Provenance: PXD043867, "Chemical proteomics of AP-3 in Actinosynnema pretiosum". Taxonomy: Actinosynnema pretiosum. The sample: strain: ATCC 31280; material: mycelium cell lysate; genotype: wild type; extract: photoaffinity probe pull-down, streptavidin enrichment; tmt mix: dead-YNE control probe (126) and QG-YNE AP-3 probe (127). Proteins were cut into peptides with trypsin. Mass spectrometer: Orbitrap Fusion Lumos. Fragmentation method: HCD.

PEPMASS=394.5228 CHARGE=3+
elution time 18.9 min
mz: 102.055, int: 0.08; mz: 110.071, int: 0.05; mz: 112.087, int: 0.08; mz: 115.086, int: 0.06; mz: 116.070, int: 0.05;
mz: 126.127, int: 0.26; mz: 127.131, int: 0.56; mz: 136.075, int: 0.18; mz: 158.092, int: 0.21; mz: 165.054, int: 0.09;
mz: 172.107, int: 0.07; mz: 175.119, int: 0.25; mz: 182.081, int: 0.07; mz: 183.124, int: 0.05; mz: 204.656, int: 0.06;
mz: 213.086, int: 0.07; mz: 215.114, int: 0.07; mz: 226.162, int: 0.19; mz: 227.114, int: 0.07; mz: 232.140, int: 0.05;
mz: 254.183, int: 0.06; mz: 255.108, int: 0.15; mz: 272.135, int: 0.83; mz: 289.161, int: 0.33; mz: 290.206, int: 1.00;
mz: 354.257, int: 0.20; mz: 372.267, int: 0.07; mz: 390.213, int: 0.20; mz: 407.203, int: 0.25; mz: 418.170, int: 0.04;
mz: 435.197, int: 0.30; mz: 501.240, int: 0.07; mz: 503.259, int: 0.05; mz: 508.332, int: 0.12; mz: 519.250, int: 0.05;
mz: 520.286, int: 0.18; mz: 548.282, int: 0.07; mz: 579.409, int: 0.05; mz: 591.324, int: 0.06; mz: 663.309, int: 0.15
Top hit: RDYLDETGGR
Match confidence: 0.99
Chemical formula: C48H76N16O19 | Monoisotopic mass: 1180.5473 Da | Precursor mass error: -0.6 ppm | Explained intensity: 52% | Order not fixed by the main ion series: R1-D2
Annotation:
imm E: 102.06
imm R-NH3: 112.09
imm Y: 136.08
y(1)-NH3+: 158.09
y(1)+: 175.12
y(2)-NH3+: 215.11
y(2)+: 232.14
b(2)-NH3+: 255.11
b(2)+: 272.14
y(3)+: 289.16
y(4)+: 390.21
a(3)+: 407.20
b(3)-NH3+: 418.17
b(3)+: 435.20
y(5)-H2O+: 501.24
y(5)+: 519.25
a(4)+: 520.29
b(4)+: 548.28
b(5)+: 663.31